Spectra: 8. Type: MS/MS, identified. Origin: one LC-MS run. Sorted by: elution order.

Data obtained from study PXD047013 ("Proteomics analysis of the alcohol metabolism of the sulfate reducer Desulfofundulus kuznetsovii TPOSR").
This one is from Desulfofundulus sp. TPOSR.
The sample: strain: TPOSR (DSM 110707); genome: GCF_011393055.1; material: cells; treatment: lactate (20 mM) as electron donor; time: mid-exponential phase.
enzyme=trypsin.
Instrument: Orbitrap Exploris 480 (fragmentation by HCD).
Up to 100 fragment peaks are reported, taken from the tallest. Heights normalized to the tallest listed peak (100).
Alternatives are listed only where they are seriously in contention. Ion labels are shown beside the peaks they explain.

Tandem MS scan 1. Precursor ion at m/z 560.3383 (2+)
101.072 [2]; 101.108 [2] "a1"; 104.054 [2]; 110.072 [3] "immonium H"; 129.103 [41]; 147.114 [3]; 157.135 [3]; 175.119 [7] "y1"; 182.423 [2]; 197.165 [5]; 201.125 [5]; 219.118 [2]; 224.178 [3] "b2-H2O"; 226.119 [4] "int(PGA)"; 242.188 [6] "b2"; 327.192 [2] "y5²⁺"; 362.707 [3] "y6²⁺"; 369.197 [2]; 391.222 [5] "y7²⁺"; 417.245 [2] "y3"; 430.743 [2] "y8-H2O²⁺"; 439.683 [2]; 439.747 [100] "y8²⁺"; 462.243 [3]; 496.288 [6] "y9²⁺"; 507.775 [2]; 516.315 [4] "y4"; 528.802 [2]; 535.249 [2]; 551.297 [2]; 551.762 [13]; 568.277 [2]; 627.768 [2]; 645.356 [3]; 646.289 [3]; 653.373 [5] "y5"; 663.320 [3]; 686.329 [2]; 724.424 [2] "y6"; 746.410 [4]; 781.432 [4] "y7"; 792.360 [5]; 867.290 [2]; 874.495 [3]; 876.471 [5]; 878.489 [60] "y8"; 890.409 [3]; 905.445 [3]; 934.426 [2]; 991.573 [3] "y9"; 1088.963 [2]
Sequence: KLPGAHVIER [99%]
Chemical formula: C50H86N16O13
Share of listed intensity explained: 62%
Neutral mass: 1118.662 Da
Order not shown by the fragments: I8-E9

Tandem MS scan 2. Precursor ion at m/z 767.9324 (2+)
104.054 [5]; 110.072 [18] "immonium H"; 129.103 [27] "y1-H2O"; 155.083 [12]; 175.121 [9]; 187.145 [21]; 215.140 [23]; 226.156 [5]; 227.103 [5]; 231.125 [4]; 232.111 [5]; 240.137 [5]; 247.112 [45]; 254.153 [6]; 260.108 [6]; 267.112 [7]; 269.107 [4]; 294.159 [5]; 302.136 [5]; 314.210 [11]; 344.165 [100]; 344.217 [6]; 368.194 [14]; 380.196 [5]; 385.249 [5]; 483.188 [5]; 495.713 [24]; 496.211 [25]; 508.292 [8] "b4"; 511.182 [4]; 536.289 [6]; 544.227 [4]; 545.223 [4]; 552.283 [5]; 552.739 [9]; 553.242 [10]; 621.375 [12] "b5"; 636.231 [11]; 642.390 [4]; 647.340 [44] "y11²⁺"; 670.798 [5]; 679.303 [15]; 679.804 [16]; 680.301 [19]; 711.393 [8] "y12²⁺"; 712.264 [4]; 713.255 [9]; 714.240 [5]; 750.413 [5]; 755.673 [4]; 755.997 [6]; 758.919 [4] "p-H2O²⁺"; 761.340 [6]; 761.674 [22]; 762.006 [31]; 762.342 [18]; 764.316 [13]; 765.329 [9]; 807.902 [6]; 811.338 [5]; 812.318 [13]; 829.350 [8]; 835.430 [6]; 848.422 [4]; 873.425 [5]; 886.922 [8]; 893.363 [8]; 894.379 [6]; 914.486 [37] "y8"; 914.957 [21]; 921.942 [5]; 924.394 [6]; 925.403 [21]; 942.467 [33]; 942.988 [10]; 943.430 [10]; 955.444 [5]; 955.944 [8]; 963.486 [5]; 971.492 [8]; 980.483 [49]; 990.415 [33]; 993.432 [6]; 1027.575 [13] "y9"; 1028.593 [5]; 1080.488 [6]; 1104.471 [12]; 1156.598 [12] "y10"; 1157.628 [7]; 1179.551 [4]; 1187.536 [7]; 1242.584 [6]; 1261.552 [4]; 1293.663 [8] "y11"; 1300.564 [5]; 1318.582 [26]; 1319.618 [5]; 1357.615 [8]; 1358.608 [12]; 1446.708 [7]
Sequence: IKHEIPAVEELEK [90%]
Chemical formula: C69H115N17O22
Share of listed intensity explained: 16%
Neutral mass: 1533.850 Da
Order not shown by the fragments: P6-K13

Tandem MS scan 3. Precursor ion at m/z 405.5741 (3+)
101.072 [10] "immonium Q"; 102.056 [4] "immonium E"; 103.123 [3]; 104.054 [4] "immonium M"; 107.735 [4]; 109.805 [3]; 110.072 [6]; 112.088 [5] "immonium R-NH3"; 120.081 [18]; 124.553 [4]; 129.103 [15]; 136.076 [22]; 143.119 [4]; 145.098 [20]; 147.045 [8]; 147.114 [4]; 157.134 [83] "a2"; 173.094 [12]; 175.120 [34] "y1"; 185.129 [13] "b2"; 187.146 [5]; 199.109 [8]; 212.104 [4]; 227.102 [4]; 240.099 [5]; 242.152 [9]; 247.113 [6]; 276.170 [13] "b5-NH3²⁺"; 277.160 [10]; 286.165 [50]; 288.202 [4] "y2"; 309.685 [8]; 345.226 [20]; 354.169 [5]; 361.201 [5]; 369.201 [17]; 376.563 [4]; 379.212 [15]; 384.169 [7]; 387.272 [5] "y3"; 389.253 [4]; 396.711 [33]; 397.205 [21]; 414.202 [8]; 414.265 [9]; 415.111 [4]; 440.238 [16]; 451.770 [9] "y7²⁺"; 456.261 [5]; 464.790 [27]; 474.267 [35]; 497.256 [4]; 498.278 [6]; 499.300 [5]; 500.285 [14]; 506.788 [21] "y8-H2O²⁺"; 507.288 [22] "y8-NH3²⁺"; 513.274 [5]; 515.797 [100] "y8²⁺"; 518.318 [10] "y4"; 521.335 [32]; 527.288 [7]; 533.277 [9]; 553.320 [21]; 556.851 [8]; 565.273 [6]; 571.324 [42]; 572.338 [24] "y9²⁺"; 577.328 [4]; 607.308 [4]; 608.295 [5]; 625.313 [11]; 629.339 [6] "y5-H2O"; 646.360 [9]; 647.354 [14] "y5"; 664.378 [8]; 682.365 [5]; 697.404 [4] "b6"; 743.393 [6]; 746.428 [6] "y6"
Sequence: AIQRVEMVLR [99%]
Chemical formula: C52H95N17O14S
Share of listed intensity explained: 37%
Neutral mass: 1213.700 Da
Order not shown by the fragments: none

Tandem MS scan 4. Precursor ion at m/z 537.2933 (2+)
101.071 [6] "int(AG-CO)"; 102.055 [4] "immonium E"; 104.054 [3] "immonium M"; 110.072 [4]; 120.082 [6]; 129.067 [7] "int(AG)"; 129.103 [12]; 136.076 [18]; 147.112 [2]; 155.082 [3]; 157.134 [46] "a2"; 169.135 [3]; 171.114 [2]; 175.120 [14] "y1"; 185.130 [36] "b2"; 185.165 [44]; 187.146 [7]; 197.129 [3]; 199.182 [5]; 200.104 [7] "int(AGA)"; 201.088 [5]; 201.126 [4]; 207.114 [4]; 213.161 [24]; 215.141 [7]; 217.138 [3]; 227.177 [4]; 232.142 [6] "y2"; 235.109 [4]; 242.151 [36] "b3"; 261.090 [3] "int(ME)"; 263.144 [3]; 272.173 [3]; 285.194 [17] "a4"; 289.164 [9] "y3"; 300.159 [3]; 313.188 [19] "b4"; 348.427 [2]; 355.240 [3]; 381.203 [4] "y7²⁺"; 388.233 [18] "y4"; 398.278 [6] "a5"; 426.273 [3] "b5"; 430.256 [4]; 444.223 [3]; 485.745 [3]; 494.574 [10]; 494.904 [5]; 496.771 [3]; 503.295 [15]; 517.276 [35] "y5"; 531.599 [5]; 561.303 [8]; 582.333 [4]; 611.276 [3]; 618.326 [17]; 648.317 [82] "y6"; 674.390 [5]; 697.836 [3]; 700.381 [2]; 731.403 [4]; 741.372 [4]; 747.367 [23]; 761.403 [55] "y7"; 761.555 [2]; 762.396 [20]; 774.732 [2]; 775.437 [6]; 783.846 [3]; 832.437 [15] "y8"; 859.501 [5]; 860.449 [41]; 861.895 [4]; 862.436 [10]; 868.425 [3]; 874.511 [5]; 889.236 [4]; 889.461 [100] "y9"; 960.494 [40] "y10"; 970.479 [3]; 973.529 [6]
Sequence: LAGALMEVGGR [99%]
Chemical formula: C45H80N14O14S
Share of listed intensity explained: 58%
Neutral mass: 1072.572 Da
Order not shown by the fragments: none

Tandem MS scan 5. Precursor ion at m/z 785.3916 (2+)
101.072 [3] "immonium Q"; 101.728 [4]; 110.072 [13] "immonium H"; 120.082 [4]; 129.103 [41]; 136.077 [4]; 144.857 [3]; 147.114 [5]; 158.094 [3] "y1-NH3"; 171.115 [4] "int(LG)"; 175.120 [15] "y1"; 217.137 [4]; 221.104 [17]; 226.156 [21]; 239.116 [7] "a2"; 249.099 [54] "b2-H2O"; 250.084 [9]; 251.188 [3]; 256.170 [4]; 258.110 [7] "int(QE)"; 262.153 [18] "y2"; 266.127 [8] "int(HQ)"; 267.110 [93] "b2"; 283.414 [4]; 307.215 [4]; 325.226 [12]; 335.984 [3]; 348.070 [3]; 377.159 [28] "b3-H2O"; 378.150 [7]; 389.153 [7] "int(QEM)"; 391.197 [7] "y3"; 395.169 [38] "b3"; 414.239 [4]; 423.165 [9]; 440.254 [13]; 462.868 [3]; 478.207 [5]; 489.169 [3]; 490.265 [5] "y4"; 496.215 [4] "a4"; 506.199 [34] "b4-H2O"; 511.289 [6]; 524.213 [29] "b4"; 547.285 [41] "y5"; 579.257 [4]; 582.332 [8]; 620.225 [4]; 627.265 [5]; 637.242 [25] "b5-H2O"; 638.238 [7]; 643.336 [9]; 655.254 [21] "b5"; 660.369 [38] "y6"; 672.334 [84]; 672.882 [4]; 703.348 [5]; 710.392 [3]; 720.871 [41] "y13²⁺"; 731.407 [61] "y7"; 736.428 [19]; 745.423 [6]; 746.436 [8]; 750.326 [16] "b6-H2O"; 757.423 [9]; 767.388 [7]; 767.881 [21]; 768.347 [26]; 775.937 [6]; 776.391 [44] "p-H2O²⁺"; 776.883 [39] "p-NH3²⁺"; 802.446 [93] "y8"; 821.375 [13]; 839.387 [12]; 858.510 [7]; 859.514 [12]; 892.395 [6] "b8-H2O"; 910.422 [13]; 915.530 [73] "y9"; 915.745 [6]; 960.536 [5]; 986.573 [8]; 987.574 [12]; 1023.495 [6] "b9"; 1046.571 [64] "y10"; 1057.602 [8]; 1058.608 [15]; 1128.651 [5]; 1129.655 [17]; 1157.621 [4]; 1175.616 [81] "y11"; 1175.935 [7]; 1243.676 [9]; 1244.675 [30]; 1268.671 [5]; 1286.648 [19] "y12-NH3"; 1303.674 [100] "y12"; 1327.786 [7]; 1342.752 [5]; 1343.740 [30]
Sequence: EHQEMLAALGVESR [99%]
Chemical formula: C65H108N20O23S
Share of listed intensity explained: 63%
Neutral mass: 1568.769 Da
Order not shown by the fragments: none

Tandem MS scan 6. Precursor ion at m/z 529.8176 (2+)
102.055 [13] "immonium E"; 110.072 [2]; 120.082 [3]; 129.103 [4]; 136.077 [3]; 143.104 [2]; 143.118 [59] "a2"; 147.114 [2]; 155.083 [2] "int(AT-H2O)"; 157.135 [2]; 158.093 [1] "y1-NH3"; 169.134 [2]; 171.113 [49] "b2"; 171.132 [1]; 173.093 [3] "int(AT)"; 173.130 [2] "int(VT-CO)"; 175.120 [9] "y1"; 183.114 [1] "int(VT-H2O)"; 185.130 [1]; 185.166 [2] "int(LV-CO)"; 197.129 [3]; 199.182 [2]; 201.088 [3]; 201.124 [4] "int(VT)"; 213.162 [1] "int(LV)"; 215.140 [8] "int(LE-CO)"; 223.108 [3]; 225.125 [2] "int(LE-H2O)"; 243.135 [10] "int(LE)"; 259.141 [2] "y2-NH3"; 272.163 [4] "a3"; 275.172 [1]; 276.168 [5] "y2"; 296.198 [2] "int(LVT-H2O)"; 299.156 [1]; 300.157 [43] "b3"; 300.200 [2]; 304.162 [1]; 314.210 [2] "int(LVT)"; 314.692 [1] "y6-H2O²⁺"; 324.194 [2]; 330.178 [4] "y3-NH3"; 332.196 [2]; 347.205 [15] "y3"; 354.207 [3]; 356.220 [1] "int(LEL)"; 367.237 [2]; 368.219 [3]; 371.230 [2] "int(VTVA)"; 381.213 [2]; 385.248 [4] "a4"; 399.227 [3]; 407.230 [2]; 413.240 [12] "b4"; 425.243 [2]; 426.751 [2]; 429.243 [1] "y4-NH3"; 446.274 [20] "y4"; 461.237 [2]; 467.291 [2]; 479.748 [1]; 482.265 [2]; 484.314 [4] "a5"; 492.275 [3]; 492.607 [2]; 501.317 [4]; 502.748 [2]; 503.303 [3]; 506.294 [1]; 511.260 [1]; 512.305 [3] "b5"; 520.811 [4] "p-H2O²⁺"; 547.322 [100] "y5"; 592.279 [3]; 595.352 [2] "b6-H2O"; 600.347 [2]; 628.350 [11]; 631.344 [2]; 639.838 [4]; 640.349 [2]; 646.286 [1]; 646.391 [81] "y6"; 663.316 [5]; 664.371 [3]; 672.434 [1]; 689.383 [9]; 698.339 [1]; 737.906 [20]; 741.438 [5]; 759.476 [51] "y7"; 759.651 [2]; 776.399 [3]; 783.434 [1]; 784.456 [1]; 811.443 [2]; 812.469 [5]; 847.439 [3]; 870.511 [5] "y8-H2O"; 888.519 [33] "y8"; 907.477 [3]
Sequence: GLELVTVATR [99%]
Chemical formula: C46H83N13O15
Share of listed intensity explained: 76%
Neutral mass: 1057.621 Da
Order not shown by the fragments: G1-L2

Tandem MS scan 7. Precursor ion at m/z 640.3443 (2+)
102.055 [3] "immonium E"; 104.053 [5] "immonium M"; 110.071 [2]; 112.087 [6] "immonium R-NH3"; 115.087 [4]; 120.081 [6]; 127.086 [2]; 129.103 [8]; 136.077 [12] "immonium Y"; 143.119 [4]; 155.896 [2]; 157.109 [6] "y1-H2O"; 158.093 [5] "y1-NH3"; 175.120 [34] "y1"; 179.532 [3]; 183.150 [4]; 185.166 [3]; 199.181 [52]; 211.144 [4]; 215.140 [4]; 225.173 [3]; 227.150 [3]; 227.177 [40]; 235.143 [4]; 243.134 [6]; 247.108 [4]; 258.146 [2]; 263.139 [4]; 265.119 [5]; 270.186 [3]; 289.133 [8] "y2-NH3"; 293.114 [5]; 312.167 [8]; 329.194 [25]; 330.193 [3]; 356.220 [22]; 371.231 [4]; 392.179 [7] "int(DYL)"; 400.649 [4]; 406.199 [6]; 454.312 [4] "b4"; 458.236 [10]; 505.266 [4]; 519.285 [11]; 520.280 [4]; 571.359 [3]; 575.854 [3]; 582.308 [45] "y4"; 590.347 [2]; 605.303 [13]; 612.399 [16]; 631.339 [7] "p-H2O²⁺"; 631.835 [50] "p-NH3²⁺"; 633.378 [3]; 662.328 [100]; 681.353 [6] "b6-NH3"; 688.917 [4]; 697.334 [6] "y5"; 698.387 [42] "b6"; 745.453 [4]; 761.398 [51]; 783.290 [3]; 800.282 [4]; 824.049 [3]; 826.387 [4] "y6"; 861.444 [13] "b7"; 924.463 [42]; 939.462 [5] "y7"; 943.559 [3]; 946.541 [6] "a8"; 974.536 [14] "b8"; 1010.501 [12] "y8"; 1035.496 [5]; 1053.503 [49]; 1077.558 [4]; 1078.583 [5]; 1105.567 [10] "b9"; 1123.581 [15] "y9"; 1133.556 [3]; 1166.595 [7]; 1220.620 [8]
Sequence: RIALEDYLMR [90%]
Chemical formula: C56H94N16O16S
Share of listed intensity explained: 35%
Neutral mass: 1278.674 Da
Order not shown by the fragments: none

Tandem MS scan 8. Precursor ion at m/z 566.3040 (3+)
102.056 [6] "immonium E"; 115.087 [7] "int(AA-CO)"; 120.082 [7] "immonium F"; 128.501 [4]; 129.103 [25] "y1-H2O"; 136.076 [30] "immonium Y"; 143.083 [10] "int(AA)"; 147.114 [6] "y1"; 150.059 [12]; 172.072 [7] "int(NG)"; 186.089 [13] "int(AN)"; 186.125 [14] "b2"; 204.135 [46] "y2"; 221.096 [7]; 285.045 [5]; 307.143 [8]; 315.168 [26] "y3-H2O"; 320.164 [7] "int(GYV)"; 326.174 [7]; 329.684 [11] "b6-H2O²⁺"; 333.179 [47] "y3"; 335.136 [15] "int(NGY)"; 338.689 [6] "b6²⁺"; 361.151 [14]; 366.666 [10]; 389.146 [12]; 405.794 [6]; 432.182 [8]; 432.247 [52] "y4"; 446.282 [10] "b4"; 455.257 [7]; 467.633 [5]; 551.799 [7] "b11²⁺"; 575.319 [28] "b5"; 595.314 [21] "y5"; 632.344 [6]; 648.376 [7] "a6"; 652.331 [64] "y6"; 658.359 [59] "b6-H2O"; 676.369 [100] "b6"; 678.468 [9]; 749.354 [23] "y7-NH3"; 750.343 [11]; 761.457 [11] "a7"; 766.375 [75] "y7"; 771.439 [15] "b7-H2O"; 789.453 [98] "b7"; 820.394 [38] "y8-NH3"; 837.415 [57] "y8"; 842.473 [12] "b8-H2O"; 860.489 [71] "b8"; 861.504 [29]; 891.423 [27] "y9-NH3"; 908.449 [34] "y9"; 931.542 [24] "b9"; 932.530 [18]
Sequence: KGFLETLAANGYVEGK [99%]
Chemical formula: C77H121N19O24
Share of listed intensity explained: 86%
Neutral mass: 1695.890 Da
Order not shown by the fragments: K1-G2, F3-L4